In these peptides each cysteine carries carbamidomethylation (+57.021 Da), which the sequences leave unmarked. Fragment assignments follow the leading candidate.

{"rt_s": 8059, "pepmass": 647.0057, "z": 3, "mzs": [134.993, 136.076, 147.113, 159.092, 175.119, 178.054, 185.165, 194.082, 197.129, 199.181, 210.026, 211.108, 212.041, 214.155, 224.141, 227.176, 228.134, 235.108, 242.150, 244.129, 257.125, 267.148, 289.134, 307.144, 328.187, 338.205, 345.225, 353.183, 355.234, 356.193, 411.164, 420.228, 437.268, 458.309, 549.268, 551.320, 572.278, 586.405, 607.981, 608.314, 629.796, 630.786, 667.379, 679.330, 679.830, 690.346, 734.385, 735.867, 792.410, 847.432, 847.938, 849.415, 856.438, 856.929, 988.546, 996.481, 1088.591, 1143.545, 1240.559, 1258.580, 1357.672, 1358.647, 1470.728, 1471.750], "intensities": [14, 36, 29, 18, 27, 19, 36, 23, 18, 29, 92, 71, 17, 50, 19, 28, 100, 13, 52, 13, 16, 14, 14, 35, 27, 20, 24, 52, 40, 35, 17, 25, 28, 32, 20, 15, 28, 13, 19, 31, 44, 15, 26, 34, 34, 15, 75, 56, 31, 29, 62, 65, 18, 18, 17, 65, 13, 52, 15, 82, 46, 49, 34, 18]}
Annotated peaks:
147.113  y1
199.181  internal LL-CO
211.108  b2-NH3
214.155  internal QL-CO
227.176  internal LL
228.134  b2
242.150  internal QL
257.125  internal QQ
289.134  y2-H2O
307.144  y2
328.187  internal LVD
355.234  internal QLL
356.193  b3
420.228  y3
549.268  y4
572.278  y9++
629.796  y10++
679.330  y11++
679.830  y11++ isotope
734.385  y6
735.867  y12++
792.410  y13++
847.432  y14-H2O++
849.415  y7
856.438  y14++
996.481  y8
1143.545  y9
1240.559  y10-H2O
1258.580  y10
1470.728  y12
Rank 1: VQQLLVDFFN(deam)GKELCK (prob. 99%)
Formula: C88H139N21O26S
Monoisotopic mass: 1937.9921 Da
Mass error: +1.6 ppm
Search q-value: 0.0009
Protein match: Heat shock 70 kDa protein 3 (HSP70-3, O65719)
Residues: 352-367
Protein's organism: Arabidopsis thaliana
Measured neutral mass: 1937.995 Da
Residues the ladder does not order: V1-Q2, G11-K12

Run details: Sample species: Arabidopsis thaliana. Protease: trypsin. Instrument of acquisition: Q Exactive.